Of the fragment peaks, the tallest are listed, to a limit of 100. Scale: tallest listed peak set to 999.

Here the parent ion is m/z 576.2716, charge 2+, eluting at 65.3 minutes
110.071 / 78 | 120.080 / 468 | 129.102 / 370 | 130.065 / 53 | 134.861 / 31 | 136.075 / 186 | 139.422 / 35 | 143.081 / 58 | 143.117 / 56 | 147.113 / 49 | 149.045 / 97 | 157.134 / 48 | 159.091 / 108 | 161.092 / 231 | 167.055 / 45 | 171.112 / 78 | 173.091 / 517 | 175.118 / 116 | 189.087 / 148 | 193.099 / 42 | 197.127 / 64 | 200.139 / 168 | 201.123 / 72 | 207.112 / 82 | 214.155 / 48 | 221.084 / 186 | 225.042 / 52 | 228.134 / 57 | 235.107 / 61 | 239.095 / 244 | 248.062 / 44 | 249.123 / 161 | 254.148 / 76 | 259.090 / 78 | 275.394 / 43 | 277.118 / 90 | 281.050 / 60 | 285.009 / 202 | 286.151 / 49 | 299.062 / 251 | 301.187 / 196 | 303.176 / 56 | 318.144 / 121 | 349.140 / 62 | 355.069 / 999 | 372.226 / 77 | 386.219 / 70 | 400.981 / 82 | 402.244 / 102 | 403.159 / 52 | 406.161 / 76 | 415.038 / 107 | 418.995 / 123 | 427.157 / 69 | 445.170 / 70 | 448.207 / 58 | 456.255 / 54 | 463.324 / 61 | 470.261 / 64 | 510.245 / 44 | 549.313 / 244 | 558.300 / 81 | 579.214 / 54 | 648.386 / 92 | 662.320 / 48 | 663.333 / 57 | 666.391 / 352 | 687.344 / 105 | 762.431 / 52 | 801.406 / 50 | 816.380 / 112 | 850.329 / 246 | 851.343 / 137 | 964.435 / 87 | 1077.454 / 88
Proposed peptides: {"TSFEEWAKPG": "very high"}
Elemental formula: C53H74N12O17
Theoretical neutral mass: 1150.5295 Da
Mass error: -0.7 ppm
Share of listed intensity explained: 28%
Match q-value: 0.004
Protein: Photosystem I P700 chlorophyll a apoprotein A1 (psaA, P56766)
Residues: 21-30
Protein's organism: Arabidopsis thaliana
Neutral mass: 1150.529 Da
Peak assignments: 173.091 is y2 | 301.187 is y3 | 372.226 is y4 | 558.300 is y5 | 687.344 is y6 | 816.380 is y7 | 189.087 is b2 | 851.343 is b7 | 318.144 is b3-H2O | 161.092 is a2 | 386.219 is WAK internal | 406.161 is FEE internal | 427.157 is EEW-H2O internal | 445.170 is EEW internal | 120.080 is imm F | 159.091 is imm W

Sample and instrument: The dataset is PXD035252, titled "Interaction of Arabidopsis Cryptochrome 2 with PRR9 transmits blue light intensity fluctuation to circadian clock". The sample analysed here came from Arabidopsis thaliana. Sample details: genotype: PRR9:PRR9-GFP transgenic; material: seedlings; treatment: blue light 40 µmol m-2 s-1; time: 5 h blue light from ZT0 (ZT5); medium: MS medium with 3% sucrose; extract: GFP-Trap immunoprecipitation of PRR9-GFP, on-bead trypsin digest. Peptides were produced with trypsin as the protease. Note that the data were acquired on Orbitrap Fusion Lumos with HCD fragmentation.